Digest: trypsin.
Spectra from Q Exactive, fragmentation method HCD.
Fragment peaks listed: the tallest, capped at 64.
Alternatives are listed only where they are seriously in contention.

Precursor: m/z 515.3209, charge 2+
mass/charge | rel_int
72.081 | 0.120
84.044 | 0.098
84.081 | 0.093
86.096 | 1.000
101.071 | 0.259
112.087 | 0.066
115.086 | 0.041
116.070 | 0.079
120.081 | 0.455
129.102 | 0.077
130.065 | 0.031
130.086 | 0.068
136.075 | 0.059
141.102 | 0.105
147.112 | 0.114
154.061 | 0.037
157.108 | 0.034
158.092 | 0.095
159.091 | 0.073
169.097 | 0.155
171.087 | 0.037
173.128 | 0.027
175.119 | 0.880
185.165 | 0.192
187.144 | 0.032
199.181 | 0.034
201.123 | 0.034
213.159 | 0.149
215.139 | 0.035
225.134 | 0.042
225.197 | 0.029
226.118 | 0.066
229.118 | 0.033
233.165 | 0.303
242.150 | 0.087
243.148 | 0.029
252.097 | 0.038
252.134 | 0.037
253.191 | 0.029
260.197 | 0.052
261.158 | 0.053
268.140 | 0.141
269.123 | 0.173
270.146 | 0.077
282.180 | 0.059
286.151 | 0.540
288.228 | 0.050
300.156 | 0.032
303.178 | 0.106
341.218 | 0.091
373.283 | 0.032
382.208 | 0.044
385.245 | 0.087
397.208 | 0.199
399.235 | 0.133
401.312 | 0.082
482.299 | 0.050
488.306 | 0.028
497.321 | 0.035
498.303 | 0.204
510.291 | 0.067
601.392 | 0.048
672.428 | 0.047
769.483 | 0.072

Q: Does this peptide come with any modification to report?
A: No modification to report.

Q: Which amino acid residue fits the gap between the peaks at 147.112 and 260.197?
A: The interval measures 113.085 and matches leucine or isoleucine (L/I), residue mass 113.084.

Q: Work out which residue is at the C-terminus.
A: The residue is lysine (K).

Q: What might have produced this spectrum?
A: IFPALDILK [99%]

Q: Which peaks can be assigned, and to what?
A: 84.081 -> imm(K-NH3); 86.096 -> imm(L/I); 120.081 -> imm(F); 129.102 -> y1-H2O; 130.086 -> y1-NH3; 147.112 -> y1; 233.165 -> a2; 243.148 -> b2-H2O; 260.197 -> y2; 261.158 -> b2; 282.180 -> PAL internal; 300.156 -> ALD internal; 373.283 -> y3; 385.245 -> y7 2+; 397.208 -> PALD internal; 488.306 -> y4; 510.291 -> PALDI internal; 601.392 -> y5; 672.428 -> y6; 769.483 -> y7

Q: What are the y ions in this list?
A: y1, y2, y3, y4, y5, y6 and y7.

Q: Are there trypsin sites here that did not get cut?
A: Zero.